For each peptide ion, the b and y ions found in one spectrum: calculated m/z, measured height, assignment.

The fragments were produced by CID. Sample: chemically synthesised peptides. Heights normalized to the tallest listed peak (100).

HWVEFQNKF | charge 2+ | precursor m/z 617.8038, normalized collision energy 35
294.181 : 11 <y2+>
324.146 : 83 <b2+>
342.179 : 1 <y5++>
350.166 : 1 <b5++>
408.224 : 10 <y3+>
414.195 : 1 <b6++>
423.214 : 19 <b3+>
456.235 : 1 <y7++>
471.217 : 3 <b7++>
535.264 : 15 <b8++>
536.283 : 5 <y4+>
549.274 : 8 <y8++>
552.257 : 41 <b4+>
683.351 : 25 <y5+>
699.325 : 31 <b5+>
812.394 : 30 <y6+>
827.383 : 58 <b6+>
911.462 : 100 <y7+>
941.426 : 37 <b7+>
1069.521 : 9 <b8+>
1097.542 : 44 <y8+>

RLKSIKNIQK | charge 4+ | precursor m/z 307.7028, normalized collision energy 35
147.113 : 8 <y1+>
162.445 : 1 <b4+++>
194.631 : 7 <y3++>
199.647 : 5 <b3++>
200.139 : 6 <b5+++>
210.803 : 4 <y5+++>
243.163 : 13 <b4++>
251.653 : 7 <y4++>
270.192 : 33 <b2+>
275.171 : 18 <y2+>
277.508 : 100 <y7+++>
280.852 : 5 <b7+++>
315.700 : 39 <y5++>
320.206 : 3 <y8+++>
357.901 : 1 <y9+++>
361.233 : 21 <b9+++>
363.753 : 14 <b6++>
372.242 : 47 <y6++>
388.255 : 7 <y3+>
398.287 : 81 <b3+>
415.758 : 69 <y7++>
420.774 : 5 <b7++>
477.316 : 8 <b8++>
485.319 : 4 <b4+>
502.298 : 12 <y4+>
541.346 : 1 <b9++>
598.404 : 1 <b5+>
630.393 : 3 <y5+>

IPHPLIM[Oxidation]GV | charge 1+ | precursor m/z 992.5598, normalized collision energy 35
322.143 : 5 <y3+>
348.203 : 7 <b3+>
435.227 : 2 <y4+>
445.256 : 5 <b4+>
548.311 : 9 <y5+>
558.340 : 10 <b5+>
645.364 : 78 <y6+>
671.424 : 27 <b6+>
782.423 : 100 <y7+>
818.459 : 20 <b7+>
875.481 : 13 <b8+>
879.476 : 7 <y8+>

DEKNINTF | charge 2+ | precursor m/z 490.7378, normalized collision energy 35
166.086 : 63 <y1+>
244.111 : 2 <b4++>
245.077 : 55 <b2+>
267.134 : 56 <y2+>
300.653 : 1 <b5++>
373.172 : 16 <b3+>
381.177 : 55 <y3+>
408.198 : 100 <b7++>
433.224 : 14 <y7++>
487.215 : 1 <b4+>
600.299 : 82 <b5+>
608.304 : 23 <y5+>
714.342 : 73 <b6+>
736.399 : 65 <y6+>
815.389 : 97 <b7+>

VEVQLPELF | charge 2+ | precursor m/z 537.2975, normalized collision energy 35
166.086 : 5 <y1+>
229.118 : 3 <b2+>
279.170 : 3 <y2+>
328.187 : 2 <b3+>
408.213 : 1 <y3+>
456.245 : 11 <b4+>
505.266 : 100 <y4+>
569.329 : 79 <b5+>
618.350 : 14 <y5+>
666.382 : 2 <b6+>
746.408 : 2 <y6+>
795.425 : 5 <b7+>
845.477 : 1 <y7+>
908.509 : 15 <b8+>
974.519 : 1 <y8+>

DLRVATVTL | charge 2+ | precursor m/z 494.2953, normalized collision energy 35
229.118 : 1 <b2+>
233.150 : 62 <y2+>
278.166 : 1 <b5++>
328.690 : 1 <b6++>
332.218 : 9 <y3+>
378.224 : 4 <b7++>
380.240 : 1 <y7++>
385.219 : 7 <b3+>
428.748 : 99 <b8++>
433.266 : 14 <y4+>
436.782 : 1 <y8++>
484.288 : 3 <b4+>
504.303 : 2 <y5+>
555.325 : 23 <b5+>
603.371 : 6 <y6+>
656.373 : 18 <b6+>
755.441 : 100 <b7+>
759.472 : 3 <y7+>
856.489 : 41 <b8+>
872.556 : 1 <y8+>

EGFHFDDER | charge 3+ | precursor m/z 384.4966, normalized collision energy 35
152.584 : 1 <y2++>
175.119 : 8 <y1+>
187.071 : 1 <b2+>
210.098 : 21 <y3++>
236.103 : 1 <b4++>
267.611 : 7 <y4++>
304.162 : 37 <y2+>
309.637 : 1 <b5++>
334.140 : 1 <b3+>
341.146 : 43 <y5++>
409.675 : 46 <y6++>
419.188 : 100 <y3+>
424.664 : 4 <b7++>
471.199 : 4 <b4+>
483.209 : 20 <y7++>
489.185 : 1 <b8++>
511.720 : 3 <y8++>
534.215 : 6 <y4+>
618.267 : 1 <b5+>
681.284 : 1 <y5+>
733.294 : 1 <b6+>

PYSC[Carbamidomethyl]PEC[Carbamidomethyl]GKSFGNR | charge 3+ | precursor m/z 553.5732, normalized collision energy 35
173.595 : 1 <y3++>
175.119 : 1 <y1+>
261.123 : 7 <b2+>
289.162 : 1 <y2+>
290.646 : 1 <y5++>
346.183 : 2 <y3+>
348.155 : 2 <b3+>
354.693 : 1 <y6++>
383.204 : 1 <y7++>
463.219 : 8 <y8++>
493.252 : 2 <y4+>
508.186 : 3 <b4+>
527.740 : 1 <y9++>
540.218 : 1 <b9++>
576.267 : 21 <y10++>
580.284 : 7 <y5+>
583.734 : 1 <b10++>
656.282 : 11 <y11++>
657.268 : 2 <b11++>
685.779 : 1 <b12++>
699.798 : 100 <y12++>
708.379 : 1 <y6+>
734.281 : 2 <b6+>
742.800 : 1 <b13++>
765.400 : 2 <y7+>
781.330 : 33 <y13++>
894.312 : 1 <b7+>
925.431 : 1 <y8+>
951.333 : 1 <b8+>
1054.474 : 1 <y9+>
1079.428 : 1 <b9+>
1151.526 : 2 <y10+>

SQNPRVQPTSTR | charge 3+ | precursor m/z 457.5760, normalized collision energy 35
175.119 : 1 <y1+>
182.103 : 1 <y3++>
216.098 : 16 <b2+>
232.627 : 1 <y4++>
276.167 : 1 <y2+>
281.153 : 3 <y5++>
292.151 : 1 <b5++>
330.141 : 3 <b3+>
341.685 : 1 <b6++>
345.182 : 1 <y6++>
363.199 : 1 <y3+>
394.717 : 1 <y7++>
405.714 : 7 <b7++>
427.194 : 1 <b4+>
464.246 : 1 <y4+>
472.767 : 1 <y8++>
504.765 : 1 <b9++>
521.294 : 24 <y9++>
548.281 : 1 <b10++>
561.299 : 10 <y5+>
578.315 : 100 <y10++>
583.295 : 1 <b5+>
598.805 : 1 <b11++>
642.344 : 1 <y11++>
682.363 : 1 <b6+>
689.358 : 1 <y6+>
788.426 : 1 <y7+>
810.422 : 1 <b7+>

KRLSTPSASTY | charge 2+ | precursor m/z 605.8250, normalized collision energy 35
182.081 : 11 <y1+>
283.129 : 22 <y2+>
285.203 : 5 <b2+>
342.214 : 1 <b6++>
370.161 : 10 <y3+>
385.730 : 1 <b7++>
398.287 : 11 <b3+>
421.248 : 15 <b8++>
441.198 : 2 <y4+>
464.764 : 26 <b9++>
485.319 : 5 <b4+>
515.288 : 100 <b10++>
528.230 : 2 <y5+>
541.777 : 1 <y10++>
586.367 : 24 <b5+>
625.283 : 40 <y6+>
683.420 : 6 <b6+>
726.330 : 6 <y7+>
770.452 : 12 <b7+>
813.362 : 19 <y8+>
841.489 : 50 <b8+>
926.447 : 4 <y9+>
928.521 : 21 <b9+>
1029.569 : 6 <b10+>
1082.548 : 7 <y10+>

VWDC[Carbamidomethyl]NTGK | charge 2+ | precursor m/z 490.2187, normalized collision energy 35
147.113 : 1 <y1+>
204.134 : 1 <y2+>
210.116 : 1 <y4++>
286.155 : 31 <b2+>
290.131 : 1 <y5++>
305.182 : 1 <y3+>
347.645 : 1 <y6++>
401.182 : 4 <b3+>
419.225 : 2 <y4+>
440.685 : 18 <y7++>
561.213 : 1 <b4+>
579.255 : 7 <y5+>
675.255 : 1 <b5+>
694.282 : 100 <y6+>
776.303 : 1 <b6+>
833.325 : 1 <b7+>
880.362 : 8 <y7+>

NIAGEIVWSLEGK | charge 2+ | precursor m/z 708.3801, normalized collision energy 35
204.134 : 3 <y2+>
228.134 : 14 <b2+>
299.171 : 11 <b3+>
333.177 : 14 <y3+>
356.193 : 2 <b4+>
360.190 : 1 <y6++>
446.261 : 16 <y4+>
466.266 : 1 <y8++>
485.235 : 13 <b5+>
533.293 : 40 <y5+>
559.298 : 1 <y10++>
594.817 : 9 <y11++>
598.320 : 21 <b6+>
651.359 : 5 <y12++>
697.388 : 25 <b7+>
719.372 : 52 <y6+>
818.441 : 45 <y7+>
883.467 : 26 <b8+>
931.525 : 33 <y8+>
970.499 : 13 <b9+>
1060.567 : 9 <y9+>
1083.583 : 12 <b10+>
1117.589 : 47 <y10+>
1188.626 : 100 <y11+>
1212.626 : 23 <b11+>
1269.647 : 2 <b12+>
1301.710 : 1 <y12+>

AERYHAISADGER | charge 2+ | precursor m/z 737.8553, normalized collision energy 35
304.162 : 1 <y2+>
357.188 : 5 <b3+>
361.183 : 72 <y3+>
364.677 : 1 <b6++>
421.219 : 1 <b7++>
476.210 : 2 <y4+>
478.233 : 2 <y9++>
500.254 : 1 <b9++>
520.251 : 3 <b4+>
547.247 : 1 <y5+>
557.767 : 3 <b10++>
559.765 : 2 <y10++>
586.278 : 1 <b11++>
634.279 : 9 <y6+>
637.815 : 26 <y11++>
650.799 : 2 <b12++>
657.310 : 8 <b5+>
702.337 : 3 <y12++>
747.363 : 5 <y7+>
818.400 : 8 <y8+>
841.432 : 7 <b7+>
928.464 : 1 <b8+>
955.459 : 9 <y9+>
999.501 : 3 <b9+>
1114.528 : 100 <b10+>
1118.522 : 13 <y10+>
1171.549 : 2 <b11+>
1300.592 : 10 <b12+>